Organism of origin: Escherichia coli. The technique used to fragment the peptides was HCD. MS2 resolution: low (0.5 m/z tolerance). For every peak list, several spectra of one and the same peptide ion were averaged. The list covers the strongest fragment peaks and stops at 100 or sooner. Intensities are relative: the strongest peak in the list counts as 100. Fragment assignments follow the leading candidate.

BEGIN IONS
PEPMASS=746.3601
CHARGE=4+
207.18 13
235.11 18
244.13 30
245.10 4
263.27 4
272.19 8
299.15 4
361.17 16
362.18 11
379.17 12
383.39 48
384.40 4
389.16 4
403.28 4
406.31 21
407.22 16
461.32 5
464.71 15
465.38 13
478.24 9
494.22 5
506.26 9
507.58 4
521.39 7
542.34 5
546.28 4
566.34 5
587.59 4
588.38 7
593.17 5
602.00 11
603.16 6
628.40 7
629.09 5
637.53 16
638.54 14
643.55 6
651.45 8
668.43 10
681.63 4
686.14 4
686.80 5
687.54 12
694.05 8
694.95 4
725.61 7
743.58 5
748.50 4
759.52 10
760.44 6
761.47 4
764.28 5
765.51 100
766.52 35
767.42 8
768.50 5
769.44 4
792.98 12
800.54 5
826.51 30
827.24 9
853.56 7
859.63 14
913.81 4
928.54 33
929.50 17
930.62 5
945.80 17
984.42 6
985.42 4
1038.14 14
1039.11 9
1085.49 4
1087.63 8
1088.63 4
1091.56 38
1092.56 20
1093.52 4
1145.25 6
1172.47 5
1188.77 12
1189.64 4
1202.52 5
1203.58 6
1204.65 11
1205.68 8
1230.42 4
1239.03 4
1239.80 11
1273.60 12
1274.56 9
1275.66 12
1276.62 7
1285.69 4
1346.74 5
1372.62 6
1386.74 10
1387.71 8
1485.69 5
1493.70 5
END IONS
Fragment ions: 272.19 [y2]; 759.52 [y6]; 1085.49 [y8]; 1204.65 [y9]; 1275.66 [y10]; 1346.74 [y11]; 1493.70 [y12]; 945.80 [y15^2+]; 1038.14 [y17^2+]; 1087.63 [y18^2+]; 1145.25 [y19^2+]; 1188.77 [y20^2+]; 792.98 [y20^3+]; 826.51 [y21^3+]; 859.63 [y22^3+]; 244.13 [b3]; 506.26 [b5]; 383.39 [y3-NH3]; 389.16 [b4-H2O]; 379.17 [a4]; 478.24 [a5]; 384.40 [y3-NH3 M+1]; 760.44 [y6 M+1]; 1205.68 [y9 M+1]; 1276.62 [y10 M+1]
Best match: GDAYVTSDVGQHQMFAAL(+6)YYPFDKPR - confident
Mods: a heavy SILAC label on L18; Elemental formula: C130[13C]6H194N34O40S; Monoisotopic mass: 2981.4114 Da; Share of listed intensity explained: 29%; Backbone bonds with an ion: 15 of 25; Protein: Acetolactate synthase isozyme 3 large subunit (ilvI, P00893); Protein positions: 387-412; Protein's organism: Escherichia coli; Stretches of unproven order: G1-A3, G10-Q11, H12-M14, P21-K24, P25-R26